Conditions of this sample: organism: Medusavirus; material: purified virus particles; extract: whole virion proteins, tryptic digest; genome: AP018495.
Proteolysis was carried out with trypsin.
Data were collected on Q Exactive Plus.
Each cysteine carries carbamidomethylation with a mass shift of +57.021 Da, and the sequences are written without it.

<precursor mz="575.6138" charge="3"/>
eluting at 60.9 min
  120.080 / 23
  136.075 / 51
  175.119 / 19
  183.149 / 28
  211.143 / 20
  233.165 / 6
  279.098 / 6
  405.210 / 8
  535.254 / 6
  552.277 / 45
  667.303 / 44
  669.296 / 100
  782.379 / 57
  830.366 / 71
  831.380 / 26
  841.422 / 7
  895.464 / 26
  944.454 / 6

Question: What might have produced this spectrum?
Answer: ERPNGDILYDFTER
Confidence in the match: 99%
Other candidates: none

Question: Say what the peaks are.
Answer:
- immonium F, 120.080
- immonium Y, 136.075
- y1, 175.119
- internal YD, 279.098
- y3, 405.210
- y4-17, 535.254
- y4, 552.277
- y5, 667.303
- b6, 669.296
- b7, 782.379
- y6, 830.366
- b8, 895.464

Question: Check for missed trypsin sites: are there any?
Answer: Missed sites: 0.

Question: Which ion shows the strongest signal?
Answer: At m/z 669.296 the ion is b6, which denotes the first 6 residues (ERPNGD), charge 1+.